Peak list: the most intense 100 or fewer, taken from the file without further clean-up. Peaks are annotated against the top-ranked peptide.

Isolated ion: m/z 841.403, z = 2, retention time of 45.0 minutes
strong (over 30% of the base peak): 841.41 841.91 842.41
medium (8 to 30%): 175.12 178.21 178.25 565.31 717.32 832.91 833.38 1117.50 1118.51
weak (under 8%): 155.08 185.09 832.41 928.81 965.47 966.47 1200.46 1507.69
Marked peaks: none
Peptide: unidentified

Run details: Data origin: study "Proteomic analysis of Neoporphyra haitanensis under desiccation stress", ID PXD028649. In terms of species, the sample is from Pyropia haitanensis. The sample: material: thalli; treatment: desiccation to 5% relative water content. The peptides result from digestion with trypsin. MS instrument: Orbitrap Fusion Lumos | fragmentation: HCD.